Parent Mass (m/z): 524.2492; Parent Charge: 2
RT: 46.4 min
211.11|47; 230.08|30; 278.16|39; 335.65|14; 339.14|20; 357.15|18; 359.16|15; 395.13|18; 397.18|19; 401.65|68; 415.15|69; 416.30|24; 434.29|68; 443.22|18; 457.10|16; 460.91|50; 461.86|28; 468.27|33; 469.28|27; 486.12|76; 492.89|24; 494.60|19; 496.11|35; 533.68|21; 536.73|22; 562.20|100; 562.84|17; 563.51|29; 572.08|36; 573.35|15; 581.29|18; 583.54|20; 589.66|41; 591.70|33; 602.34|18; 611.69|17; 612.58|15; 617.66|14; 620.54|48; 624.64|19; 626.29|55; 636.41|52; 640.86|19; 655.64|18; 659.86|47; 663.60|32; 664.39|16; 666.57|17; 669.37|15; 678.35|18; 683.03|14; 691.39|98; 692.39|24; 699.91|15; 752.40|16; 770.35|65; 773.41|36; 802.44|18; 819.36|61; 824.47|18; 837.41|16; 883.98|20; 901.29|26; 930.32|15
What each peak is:
- b2-H2O+, 211.11
- y2+, 278.16
- b3-H2O+, 339.14
- b3+, 357.15
- y3-H2O+, 397.18
- y3+, 415.15
- y3+ isotope, 416.30
- y7++, 460.91
- b4+, 486.12
- y4+, 562.20
- y5+, 691.39
- y5+ isotope, 692.39
- b6-H2O+, 752.40
- b6+, 770.35
- y6+, 819.36
- b7+, 901.29
Best candidate: [+27.9949]-VTQEFHMK - highly likely
Modifications: formylation on the N-terminus
Chemical formula: C46H70N12O14S
Monoisotopic mass: 1046.4855 Da
Error: -1.6 ppm
Intensity explained: 38%
Backbone bonds with an ion: 7 of 7
From protein: Apolipoprotein B-100 (APOB, P04114)
Residues: 4178-4185
Organism: Homo sapiens

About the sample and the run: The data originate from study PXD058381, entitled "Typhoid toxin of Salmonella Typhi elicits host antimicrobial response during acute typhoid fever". The sample was taken from Homo sapiens. Sample conditions: material: blood plasma, immunodepleted of 14 abundant proteins. The digest was prepared with trypsin. Acquired on LTQ Orbitrap Elite with CID. Fragment m/z values are accurate only to about 0.5.